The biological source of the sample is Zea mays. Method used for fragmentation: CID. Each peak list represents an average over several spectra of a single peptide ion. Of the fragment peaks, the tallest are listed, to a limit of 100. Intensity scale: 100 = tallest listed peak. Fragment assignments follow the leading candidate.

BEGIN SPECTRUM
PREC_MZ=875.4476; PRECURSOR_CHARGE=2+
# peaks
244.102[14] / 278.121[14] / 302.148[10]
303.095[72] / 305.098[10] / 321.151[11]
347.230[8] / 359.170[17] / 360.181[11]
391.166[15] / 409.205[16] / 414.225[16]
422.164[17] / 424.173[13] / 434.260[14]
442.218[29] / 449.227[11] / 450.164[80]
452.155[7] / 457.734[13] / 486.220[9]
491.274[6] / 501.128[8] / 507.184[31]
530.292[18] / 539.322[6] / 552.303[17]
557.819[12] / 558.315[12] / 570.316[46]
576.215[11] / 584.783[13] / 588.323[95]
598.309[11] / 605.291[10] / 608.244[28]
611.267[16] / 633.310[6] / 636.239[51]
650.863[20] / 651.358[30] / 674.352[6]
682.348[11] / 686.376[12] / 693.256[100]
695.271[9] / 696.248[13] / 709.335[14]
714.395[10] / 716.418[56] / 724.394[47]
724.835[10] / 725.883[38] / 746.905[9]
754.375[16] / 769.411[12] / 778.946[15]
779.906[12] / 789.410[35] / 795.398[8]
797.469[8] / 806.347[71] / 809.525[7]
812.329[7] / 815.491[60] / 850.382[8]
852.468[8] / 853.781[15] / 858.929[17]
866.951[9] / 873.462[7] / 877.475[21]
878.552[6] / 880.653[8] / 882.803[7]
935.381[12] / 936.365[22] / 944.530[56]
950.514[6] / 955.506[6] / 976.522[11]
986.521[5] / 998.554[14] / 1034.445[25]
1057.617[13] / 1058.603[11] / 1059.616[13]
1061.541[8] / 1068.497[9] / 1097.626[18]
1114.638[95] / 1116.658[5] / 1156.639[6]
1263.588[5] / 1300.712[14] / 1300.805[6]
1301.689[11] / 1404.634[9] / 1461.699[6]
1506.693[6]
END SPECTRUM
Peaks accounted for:
ion	m/z
y3 +TVK	347.230
y4 +S	434.260
y5 +G	491.274
y6 +P	588.323
y7 +K	716.418
y8 +V	815.491
y9 +E	944.530
y10 +L	1057.617
y11 +G	1114.638
y11^2	557.819
y12 +W	1300.712
y12^2	650.863
y13^2 +F	724.394
b2 +(+42.01)-ME	303.095
b3 +F	450.164
b4 +W	636.239
b5 +G	693.256
b6 +L	806.347
b7 +E	935.381
b8 +V	1034.445
y6-H2O	570.316
y8-H2O	797.469
y11-NH3	1097.626
y14-H2O^2	779.906
a3	422.164
a4	608.244
internal-WG	244.102
internal-FWG	391.166
internal-PGSTV	442.218
y11^2 13C	558.315
y12^2 13C	651.358
Candidate sequences:
1) (+42.01)-MEFWGLEVKPGSTVK (secure, 99%)
Mods: acetylation on the N-terminus
Formula: C81H124N18O23S
Explained intensity: 59%
Bond coverage: 11 of 14
Residues the ladder does not order: M1-E2, T13-K15